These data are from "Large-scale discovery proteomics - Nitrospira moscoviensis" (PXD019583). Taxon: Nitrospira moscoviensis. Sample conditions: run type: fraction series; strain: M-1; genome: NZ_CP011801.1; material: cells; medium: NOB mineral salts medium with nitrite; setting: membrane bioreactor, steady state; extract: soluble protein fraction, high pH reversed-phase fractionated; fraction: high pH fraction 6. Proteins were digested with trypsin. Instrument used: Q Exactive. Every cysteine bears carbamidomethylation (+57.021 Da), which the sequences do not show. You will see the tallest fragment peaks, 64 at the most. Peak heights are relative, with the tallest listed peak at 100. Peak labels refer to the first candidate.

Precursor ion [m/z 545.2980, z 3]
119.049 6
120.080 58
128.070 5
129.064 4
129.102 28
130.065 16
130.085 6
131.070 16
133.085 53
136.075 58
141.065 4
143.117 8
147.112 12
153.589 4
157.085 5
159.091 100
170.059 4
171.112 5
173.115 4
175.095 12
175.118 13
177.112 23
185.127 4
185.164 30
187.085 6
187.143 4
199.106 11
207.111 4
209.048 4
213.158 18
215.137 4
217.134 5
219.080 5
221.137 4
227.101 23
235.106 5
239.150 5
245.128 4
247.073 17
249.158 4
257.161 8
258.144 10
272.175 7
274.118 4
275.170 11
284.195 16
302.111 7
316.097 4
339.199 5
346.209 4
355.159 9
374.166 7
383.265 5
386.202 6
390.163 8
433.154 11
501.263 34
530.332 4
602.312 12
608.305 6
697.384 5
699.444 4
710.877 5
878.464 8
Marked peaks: Imm-F (120.080); y1-H2O (129.102); y1-NH3 (130.085); Imm-Y (136.075); y1 (147.112); a2 (185.164); b2 (213.158); y2-H2O (257.161); y2-NH3 (258.144); y2 (275.170); b3 (284.195); internal-PEQ (355.159); internal-FPE (374.166); b4 (383.265); y3-H2O (386.202); internal-PEY (390.163); y4 (501.263); b5 (530.332); y5 (602.312); y6-H2O (697.384); y7 (878.464)
Possible sequences:
#1 VLAVFPEYLTPEQK: 99%
PTMs: none
Molecular formula: C78H120N16O22
Calculated mass: 1632.8763 Da
Error: -2.5 ppm
Explained intensity: 44%
Cleavages seen: 9 of 13
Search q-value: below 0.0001
Protein match: Isocitrate dehydrogenase [NADP] (idh, A0A0K2G8E9)
Location: 49-62
Species: Nitrospira moscoviensis
Precursor neutral mass: 1632.872 Da